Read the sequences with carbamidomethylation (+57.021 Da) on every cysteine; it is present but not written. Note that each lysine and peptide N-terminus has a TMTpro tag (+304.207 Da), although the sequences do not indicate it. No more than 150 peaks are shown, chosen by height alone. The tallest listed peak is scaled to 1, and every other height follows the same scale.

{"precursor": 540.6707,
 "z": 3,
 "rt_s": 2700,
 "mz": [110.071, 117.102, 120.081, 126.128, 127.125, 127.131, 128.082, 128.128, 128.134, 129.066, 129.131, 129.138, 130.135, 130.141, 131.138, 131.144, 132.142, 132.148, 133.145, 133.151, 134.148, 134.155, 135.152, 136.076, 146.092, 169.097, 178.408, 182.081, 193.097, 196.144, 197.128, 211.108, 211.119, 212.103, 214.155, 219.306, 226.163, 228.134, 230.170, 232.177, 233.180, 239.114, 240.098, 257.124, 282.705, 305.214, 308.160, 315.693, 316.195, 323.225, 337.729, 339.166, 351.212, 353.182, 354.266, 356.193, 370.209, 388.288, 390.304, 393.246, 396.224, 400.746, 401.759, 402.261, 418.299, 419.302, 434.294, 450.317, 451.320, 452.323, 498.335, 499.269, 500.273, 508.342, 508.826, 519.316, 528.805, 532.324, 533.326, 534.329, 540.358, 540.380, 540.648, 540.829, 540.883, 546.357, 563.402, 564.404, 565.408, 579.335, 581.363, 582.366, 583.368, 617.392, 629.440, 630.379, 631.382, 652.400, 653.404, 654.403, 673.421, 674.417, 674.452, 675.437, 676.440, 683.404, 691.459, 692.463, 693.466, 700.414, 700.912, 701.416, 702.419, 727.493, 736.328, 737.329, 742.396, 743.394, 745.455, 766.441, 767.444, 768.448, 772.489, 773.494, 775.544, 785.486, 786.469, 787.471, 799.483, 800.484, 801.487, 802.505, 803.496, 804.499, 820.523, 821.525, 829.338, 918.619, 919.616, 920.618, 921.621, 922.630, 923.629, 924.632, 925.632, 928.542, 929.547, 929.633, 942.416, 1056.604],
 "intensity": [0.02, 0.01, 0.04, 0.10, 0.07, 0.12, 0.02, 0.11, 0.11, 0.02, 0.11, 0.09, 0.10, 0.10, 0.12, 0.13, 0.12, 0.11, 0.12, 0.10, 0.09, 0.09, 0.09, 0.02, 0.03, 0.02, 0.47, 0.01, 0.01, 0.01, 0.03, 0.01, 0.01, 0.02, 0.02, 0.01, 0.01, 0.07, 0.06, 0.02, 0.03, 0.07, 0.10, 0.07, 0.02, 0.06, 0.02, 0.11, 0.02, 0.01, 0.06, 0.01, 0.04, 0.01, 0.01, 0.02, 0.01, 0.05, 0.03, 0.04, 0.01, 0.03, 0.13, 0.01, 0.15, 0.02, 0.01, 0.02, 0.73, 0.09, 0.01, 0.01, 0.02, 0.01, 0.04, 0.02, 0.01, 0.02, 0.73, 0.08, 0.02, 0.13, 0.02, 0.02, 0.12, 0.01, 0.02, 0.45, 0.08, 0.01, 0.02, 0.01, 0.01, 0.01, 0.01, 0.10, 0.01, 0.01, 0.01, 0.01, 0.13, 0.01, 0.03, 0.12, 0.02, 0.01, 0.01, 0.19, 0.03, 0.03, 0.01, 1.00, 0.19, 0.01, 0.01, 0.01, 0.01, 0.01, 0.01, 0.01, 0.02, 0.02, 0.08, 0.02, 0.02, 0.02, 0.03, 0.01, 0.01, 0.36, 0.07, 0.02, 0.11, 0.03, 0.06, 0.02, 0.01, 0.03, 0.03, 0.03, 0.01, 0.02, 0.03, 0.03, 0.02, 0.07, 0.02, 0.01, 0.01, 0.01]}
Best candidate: LDPAVQQLK
Assignment confidence: 99%
Modified residues: only the fixed ones
Precursor error: -0.0 ppm
Explained intensity: 72%
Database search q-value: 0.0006
Protein match: Keratin, type II cytoskeletal 80 (KRT80, Q6KB66)
Residues: 72-80
Order not shown by the fragments: none
Identified fragments: 451.320 is y1 | 226.163 is y1^2 | 564.404 is y2 | 282.705 is y2^2 | 692.463 is y3 | 820.523 is y4 | 418.299 is b1 | 533.326 is b2 | 630.379 is b3 | 701.416 is b4 | 800.484 is b5 | 928.542 is b6 | 1056.604 is b7 | 434.294 is y1-NH3 | 674.452 is y3-H2O | 675.437 is y3-NH3 | 803.496 is y4-NH3 | 683.404 is b4-H2O | 390.304 is a1 | 673.421 is a4 | 772.489 is a5 | 169.097 is internal PA | 228.134 is internal VQ | 257.124 is internal QQ | 356.193 is internal VQQ | 370.209 is internal QQL | 396.224 is internal PAVQ | 305.214 is tag ion | 126.128 is tag reporter | 127.125 is tag reporter | 127.131 is tag reporter | 128.128 is tag reporter | 128.134 is tag reporter | 129.131 is tag reporter | 129.138 is tag reporter | 130.135 is tag reporter | 130.141 is tag reporter | 131.138 is tag reporter | 131.144 is tag reporter | 132.142 is tag reporter | 132.148 is tag reporter | 133.145 is tag reporter | 133.151 is tag reporter | 134.148 is tag reporter | 134.155 is tag reporter | 135.152 is tag reporter | 419.302 is b1 isotope | 452.323 is y1 isotope | 534.329 is b2 isotope | 565.408 is y2 isotope | 631.382 is b3 isotope | 676.440 is y3-NH3 isotope | 693.466 is y3 isotope | 702.419 is b4 isotope | 773.494 is a5 isotope | 801.487 is b5 isotope | 804.499 is y4-NH3 isotope | 821.525 is y4 isotope | 929.547 is b6 isotope

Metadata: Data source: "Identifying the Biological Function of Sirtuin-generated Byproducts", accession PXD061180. The origin of the sample is Homo sapiens. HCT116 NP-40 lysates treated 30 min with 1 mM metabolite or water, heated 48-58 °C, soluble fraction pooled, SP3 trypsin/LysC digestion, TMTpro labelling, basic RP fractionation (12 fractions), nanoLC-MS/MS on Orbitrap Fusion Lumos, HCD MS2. Conditions of this sample: strain: HCT116; material: cell lysate; extract: soluble fraction after 48-58 °C heat gradient; multiplexed treatments: water control, O-acetyl-ADP-ribose, ADP-ribose, nicotinamide, NAD, AMP (1 mM each). Protein cleavage by trypsin. The instrument was Orbitrap Fusion Lumos, and the fragmentation method was HCD.